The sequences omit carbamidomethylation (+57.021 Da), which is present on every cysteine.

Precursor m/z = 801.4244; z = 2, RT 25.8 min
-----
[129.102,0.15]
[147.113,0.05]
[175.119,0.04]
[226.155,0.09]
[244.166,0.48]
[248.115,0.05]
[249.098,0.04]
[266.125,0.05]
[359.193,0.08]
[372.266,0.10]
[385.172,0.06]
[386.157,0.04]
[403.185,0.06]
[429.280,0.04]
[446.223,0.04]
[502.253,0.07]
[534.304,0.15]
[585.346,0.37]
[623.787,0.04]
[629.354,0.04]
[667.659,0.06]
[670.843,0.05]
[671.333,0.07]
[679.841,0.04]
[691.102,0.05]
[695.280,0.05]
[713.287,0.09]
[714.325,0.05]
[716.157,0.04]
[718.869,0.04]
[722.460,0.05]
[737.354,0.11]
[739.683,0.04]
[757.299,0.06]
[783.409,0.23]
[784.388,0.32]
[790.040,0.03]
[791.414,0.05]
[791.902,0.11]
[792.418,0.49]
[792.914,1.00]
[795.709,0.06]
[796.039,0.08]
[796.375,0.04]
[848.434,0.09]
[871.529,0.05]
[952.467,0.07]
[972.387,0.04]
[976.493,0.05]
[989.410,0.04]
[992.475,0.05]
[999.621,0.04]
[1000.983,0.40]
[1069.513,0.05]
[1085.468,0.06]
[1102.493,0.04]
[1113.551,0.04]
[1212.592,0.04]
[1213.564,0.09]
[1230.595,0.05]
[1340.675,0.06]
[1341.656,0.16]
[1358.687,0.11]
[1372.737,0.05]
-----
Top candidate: QTDEEKEELKKPK
Match confidence: 0.99
Modified residues: none
Formula: C68H116N18O26
Backbone bonds with an ion: 9 of 12
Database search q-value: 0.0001
From protein: Adipocyte enhancer-binding protein 1 (AEBP1, Q8IUX7)
Organism: Homo sapiens
Neutral mass: 1600.834 Da
Residues the ladder does not order: Q1-T2
Fragment assignments: 129.102 (y1-H2O) | 147.113 (y1) | 226.155 (y2-H2O) | 244.166 (y2) | 372.266 (y3) | 629.354 (y10²⁺) | 670.843 (b11-H2O²⁺) | 671.333 (b11-NH3²⁺) | 679.841 (b11²⁺) | 792.418 (prec-H2O²⁺) | 792.914 (prec-NH3²⁺) | 871.529 (y7) | 972.387 (b8-NH3) | 989.410 (b8) | 999.621 (y8) | 1085.468 (b9-NH3) | 1102.493 (b9) | 1212.592 (b10-H2O) | 1213.564 (b10-NH3) | 1230.595 (b10) | 1340.675 (b11-H2O) | 1341.656 (b11-NH3) | 1358.687 (b11) | 1372.737 (y11)

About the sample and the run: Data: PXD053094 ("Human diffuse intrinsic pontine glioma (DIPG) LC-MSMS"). The sample under study is from Homo sapiens. The sample: material: anti-Flag immunoprecipitate from whole-cell lysate; extract: Flag affinity pull-down, SDS-PAGE gel bands. Digested with trypsin. The peptide ions were fragmented by HCD; the mass spectrometer was Q Exactive HF.